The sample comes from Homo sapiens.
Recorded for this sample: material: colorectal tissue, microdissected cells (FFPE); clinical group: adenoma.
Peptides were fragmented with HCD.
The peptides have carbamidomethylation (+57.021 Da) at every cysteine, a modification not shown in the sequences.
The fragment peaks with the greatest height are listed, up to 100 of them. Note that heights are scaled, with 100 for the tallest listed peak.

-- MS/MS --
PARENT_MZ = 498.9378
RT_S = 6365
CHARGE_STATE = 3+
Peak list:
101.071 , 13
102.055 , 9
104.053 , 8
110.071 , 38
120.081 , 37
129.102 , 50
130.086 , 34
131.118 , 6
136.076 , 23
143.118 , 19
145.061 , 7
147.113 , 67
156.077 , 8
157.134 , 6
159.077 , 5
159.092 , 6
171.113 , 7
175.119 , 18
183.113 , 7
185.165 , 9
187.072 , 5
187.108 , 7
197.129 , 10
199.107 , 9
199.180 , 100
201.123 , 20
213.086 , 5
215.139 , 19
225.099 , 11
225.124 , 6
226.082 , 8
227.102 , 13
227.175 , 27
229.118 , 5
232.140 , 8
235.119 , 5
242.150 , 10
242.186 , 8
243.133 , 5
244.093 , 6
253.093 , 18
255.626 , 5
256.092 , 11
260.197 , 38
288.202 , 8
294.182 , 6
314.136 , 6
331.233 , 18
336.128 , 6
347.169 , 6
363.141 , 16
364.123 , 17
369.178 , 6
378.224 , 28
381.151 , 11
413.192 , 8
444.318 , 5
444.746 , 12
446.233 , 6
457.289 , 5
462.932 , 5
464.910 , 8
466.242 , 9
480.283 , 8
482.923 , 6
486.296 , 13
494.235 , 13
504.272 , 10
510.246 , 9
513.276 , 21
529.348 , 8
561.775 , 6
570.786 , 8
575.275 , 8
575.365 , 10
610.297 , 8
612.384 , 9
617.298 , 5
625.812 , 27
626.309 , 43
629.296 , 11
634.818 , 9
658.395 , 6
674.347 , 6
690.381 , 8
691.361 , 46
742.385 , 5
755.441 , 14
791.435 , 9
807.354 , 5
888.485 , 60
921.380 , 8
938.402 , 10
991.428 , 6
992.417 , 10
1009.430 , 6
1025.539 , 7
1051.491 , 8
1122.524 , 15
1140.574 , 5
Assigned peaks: 101.07 = imm. Q | 104.05 = imm. M | 110.07 = imm. H | 129.10 = y1-H2O | 130.09 = y1-NH3 | 147.11 = y1 | 171.11 = int(PT-CO) | 199.11 = int(PT) | 199.18 = a2 | 225.10 = int(DH-CO) | 227.18 = b2 | 235.12 = int(HP) | 242.15 = int(LQ) | 242.19 = y2-H2O | 244.09 = int(QD) | 253.09 = int(DH) | 260.20 = y2 | 314.14 = int(PTD) | 331.23 = y3 | 381.15 = int(QDH) | 444.32 = y4 | 444.75 = y8(2+) | 494.24 = int(LQDH) | 504.27 = y9-H2O(2+) | 513.28 = y9(2+) | 570.79 = y10(2+) | 625.81 = y11-H2O(2+) | 626.31 = y11-NH3(2+) | 629.30 = int(PTDMLA) | 634.82 = y11(2+) | 690.38 = y6 | 691.36 = y12(2+) | 791.44 = y7 | 888.49 = y8 | 1025.54 = y9 | 1051.49 = b9 | 1140.57 = y10
Interpretation: ILQDHPTDMLALK
Est. probability: 0.99
Not ruled out: none
PTMs: none
Elemental formula: C66H111N17O20S
Monoisotopic mass: 1493.7912 Da
Precursor error: +0.2 ppm
Share of listed intensity explained: 57%
Backbone bonds with an ion: 11 of 12
From protein: Tetratricopeptide repeat protein 38 (TTC38, Q5R3I4)
Position in protein: 134-146
Protein's organism: Homo sapiens